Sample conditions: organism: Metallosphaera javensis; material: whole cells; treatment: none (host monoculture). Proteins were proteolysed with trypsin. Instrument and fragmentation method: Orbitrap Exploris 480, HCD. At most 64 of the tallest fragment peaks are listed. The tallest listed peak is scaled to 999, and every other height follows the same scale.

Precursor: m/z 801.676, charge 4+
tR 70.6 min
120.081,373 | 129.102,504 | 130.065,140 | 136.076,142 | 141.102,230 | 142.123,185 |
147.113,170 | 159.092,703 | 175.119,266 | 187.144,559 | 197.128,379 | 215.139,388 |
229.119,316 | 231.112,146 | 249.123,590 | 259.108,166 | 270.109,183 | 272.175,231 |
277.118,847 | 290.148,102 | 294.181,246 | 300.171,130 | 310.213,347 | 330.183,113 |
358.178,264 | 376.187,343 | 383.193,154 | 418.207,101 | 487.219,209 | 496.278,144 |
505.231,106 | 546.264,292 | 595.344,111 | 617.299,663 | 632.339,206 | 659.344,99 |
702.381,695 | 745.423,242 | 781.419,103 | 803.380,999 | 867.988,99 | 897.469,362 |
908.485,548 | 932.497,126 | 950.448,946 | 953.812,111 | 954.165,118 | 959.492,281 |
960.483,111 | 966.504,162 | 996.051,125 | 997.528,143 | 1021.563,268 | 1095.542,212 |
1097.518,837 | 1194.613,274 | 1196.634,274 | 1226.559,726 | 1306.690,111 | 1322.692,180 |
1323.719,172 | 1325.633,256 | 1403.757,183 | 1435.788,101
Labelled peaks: 147.113 -> y1 +K; 294.181 -> y2 +F; 197.128 -> y3++ +V; 595.344 -> y5 +TT; 781.419 -> y6 +W; 966.504 -> y8 +NA; 1095.542 -> y9 +E; 1194.613 -> y10 +V; 1435.788 -> y12 +IK; 996.051 -> y17++; 897.469 -> y24+++; 959.492 -> y25+++ +W; 215.139 -> b2 +LT; 129.102 -> y1-H2O; 310.213 -> b3-H2O; 187.144 -> a2; 120.081 -> immonium F; 159.092 -> immonium W
Candidate sequences: {"LTLWGNQGDEVKEGQIIKVENAWTTVFK": 0.99}
Chemical formula: C146H227N37O44
Monoisotopic mass: 3202.6663 Da
Explained intensity: 29%
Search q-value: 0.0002
Order not fixed by the main ion series: L1-T2, G5-V11, K12-I16, I17-K18, N21-A22